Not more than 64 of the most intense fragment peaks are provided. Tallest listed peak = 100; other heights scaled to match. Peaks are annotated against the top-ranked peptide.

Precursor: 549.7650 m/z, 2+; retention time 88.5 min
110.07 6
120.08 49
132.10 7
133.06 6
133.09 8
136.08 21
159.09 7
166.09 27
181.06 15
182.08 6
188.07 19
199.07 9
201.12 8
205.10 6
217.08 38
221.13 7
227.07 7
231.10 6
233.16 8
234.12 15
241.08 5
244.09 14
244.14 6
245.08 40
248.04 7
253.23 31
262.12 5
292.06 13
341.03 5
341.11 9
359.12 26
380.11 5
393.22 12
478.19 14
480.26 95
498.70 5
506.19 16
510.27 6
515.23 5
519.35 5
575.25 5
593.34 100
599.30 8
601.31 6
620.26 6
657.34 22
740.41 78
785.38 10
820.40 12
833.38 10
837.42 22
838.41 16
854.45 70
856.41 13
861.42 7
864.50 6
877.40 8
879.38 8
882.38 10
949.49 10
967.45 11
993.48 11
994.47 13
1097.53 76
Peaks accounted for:
y1 +F: 166.09
y3 +RA: 393.22
y4 +S: 480.26
y5 +I: 593.34
y6 +F: 740.41
y7 +N: 854.45
b2 +DE: 245.08
b3 +N: 359.12
b4 +F: 506.19
y7-NH3: 837.42
b2-H2O: 227.07
b3-H2O: 341.11
a2: 217.08
a4: 478.19
int(IS): 201.12
int(NF-CO): 234.12
int(EN): 244.09
int(SR): 244.14
int(NF): 262.12
imm F: 120.08
Ranking:
* DENFISRAF, probability 99%
Mods: none; Molecular formula: C49H71N13O16; Precursor mass error: +1.2 ppm; Share of listed intensity explained: 57%; Bond coverage: 6 of 8; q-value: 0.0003; Protein: tRNA selenocysteine 1-associated protein 1 (TRNAU1AP, Q9NX07); Protein positions: 15-23; Measured neutral mass: 1097.515 Da; Residues whose order the peaks leave open: D1-E2, R7-A8

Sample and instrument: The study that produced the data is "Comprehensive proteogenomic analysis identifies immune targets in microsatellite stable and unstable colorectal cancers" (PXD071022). The sample originates from Homo sapiens. Sample conditions: material: primary tumor tissue (large intestine); clinical group: colorectal adenocarcinoma; extract: HLA class I peptides (W6/32 immunoprecipitation). These peptides were analyzed without prior protease digestion. For these measurements the instrument was Orbitrap Ascend.